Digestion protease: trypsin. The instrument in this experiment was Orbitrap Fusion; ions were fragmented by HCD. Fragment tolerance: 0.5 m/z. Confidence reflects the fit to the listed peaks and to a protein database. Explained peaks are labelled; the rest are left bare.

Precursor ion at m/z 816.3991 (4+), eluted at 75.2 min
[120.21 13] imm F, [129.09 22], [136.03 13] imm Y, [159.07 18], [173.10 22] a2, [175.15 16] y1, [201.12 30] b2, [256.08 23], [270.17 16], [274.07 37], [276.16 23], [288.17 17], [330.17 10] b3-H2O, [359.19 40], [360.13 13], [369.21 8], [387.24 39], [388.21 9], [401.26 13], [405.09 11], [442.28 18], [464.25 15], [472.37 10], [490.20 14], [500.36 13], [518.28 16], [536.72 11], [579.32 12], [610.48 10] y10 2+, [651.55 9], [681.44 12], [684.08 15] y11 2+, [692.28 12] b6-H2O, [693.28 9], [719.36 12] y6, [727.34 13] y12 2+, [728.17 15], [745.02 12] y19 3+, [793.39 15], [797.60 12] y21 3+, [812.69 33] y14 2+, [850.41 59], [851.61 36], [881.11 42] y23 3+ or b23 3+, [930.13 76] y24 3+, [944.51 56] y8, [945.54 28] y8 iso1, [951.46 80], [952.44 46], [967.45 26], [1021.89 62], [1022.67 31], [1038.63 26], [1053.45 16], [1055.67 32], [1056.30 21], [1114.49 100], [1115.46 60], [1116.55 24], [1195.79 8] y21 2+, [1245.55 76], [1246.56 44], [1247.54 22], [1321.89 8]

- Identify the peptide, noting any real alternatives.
  VTFQFSYGTKETSYGLSFFKPQPGNFER (prob. 0.99)